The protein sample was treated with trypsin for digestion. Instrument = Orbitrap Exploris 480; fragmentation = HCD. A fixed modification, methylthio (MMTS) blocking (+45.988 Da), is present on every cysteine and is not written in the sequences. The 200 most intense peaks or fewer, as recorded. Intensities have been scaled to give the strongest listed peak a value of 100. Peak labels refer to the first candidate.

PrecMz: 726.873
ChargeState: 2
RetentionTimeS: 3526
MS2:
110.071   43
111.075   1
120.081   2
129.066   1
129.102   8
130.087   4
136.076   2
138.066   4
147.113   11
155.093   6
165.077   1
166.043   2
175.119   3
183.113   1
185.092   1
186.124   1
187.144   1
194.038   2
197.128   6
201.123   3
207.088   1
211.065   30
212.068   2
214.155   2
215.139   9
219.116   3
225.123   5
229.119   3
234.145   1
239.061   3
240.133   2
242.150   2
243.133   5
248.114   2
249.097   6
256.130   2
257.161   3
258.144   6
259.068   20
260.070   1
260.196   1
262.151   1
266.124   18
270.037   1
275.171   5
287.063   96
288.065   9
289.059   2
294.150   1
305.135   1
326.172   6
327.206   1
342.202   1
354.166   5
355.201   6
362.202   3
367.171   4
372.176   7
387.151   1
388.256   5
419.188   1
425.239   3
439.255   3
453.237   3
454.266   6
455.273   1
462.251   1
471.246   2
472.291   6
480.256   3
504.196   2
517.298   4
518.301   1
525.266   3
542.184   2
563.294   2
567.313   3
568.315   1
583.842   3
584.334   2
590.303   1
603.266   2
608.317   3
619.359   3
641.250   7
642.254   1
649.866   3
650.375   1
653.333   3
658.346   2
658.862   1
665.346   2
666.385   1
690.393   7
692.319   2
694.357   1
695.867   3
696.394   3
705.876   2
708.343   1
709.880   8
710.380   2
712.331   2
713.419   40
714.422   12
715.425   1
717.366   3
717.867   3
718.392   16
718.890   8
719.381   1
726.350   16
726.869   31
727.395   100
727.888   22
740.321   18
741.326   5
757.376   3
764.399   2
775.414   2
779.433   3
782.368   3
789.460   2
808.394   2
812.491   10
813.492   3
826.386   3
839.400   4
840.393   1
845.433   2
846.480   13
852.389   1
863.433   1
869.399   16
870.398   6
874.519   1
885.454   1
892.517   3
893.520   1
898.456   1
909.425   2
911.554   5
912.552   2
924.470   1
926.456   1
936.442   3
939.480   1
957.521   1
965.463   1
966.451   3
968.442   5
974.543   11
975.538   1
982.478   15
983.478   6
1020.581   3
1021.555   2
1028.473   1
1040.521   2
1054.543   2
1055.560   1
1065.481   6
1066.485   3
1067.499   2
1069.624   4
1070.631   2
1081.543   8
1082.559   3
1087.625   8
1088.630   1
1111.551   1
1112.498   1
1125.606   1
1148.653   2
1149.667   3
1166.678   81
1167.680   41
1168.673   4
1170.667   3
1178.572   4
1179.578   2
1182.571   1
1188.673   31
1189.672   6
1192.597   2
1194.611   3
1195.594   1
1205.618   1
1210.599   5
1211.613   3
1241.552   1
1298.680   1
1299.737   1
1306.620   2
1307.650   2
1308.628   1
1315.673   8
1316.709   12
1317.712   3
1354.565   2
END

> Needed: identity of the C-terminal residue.
K, lysine.

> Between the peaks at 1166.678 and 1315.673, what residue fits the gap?
The gap amounts to 148.995; the matching residue is cysteine (C) with methylthio (MMTS) blocking at residue mass 148.997.

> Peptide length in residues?
13 residues.

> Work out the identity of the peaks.
147.11 = y1 | 275.17 = y2 | 388.26 = y3 | 517.30 = y4 | 713.42 = y6 | 812.49 = y7 | 911.55 = y8 | 1069.62 = y10 | 1166.68 = y11 | 583.84 = y11++ | 1315.67 = y12 | 658.35 = y12++ | 287.06 = b2 | 542.18 = b5 | 641.25 = b6 | 740.32 = b7 | 419.19 = b8++ | 936.44 = b9 | 1065.48 = b10 | 1178.57 = b11 | 1306.62 = b12 | 129.10 = y1-H2O | 130.09 = y1-NH3 | 257.16 = y2-H2O | 258.14 = y2-NH3 | 696.39 = y6-NH3 | 259.07 = a2 | 712.33 = a7 | 726.87 = parent++ | 185.09 = int. PS | 197.13 = int. VP | 201.12 = int. VE-CO | 214.16 = int. LQ-CO | 215.14 = int. EL-CO | 225.12 = int. EL-H2O | 229.12 = int. VE | 242.15 = int. LQ | 243.13 = int. EL | 256.13 = int. PSA | 326.17 = int. PVE | 342.20 = int. VEL | 425.24 = int. VPVE | 439.26 = int. PVEL | 454.27 = int. PSAVV | 567.31 = int. PVELQ | 110.07 = imm. H | 111.08 = imm. H iso1 | 260.07 = a2 iso1 | 288.07 = b2 iso1 | 455.27 = int. PSAVV iso1 | 518.30 = y4 iso1 | 568.32 = int. PVELQ iso1 | 642.25 = b6 iso1 | 714.42 = y6 iso1 | 715.43 = y6 iso2 | 741.33 = b7 iso1 | 813.49 = y7 iso1 | 912.55 = y8 iso1 | 1066.49 = b10 iso1 | 1070.63 = y10 iso1 | 1167.68 = y11 iso1 | 1168.67 = y11 iso2 | 1179.58 = b11 iso1

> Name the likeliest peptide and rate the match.
HCPSAVVPVELQK [confident]
Likely co-fragmented peptide: HQTLQGVAFPISR/2 at m/z 727.40, with 175.12 = y1 | 262.15 = y2 | 266.12 = b2 | 367.17 = b3 | 472.29 = y4 | 480.26 = b4 | 608.32 = b5 | 619.36 = y5 | 690.39 = y6 | 764.40 = b7 | 789.46 = y7 | 846.48 = y8 | 974.54 = y9 | 1087.63 = y10 | 1188.67 = y11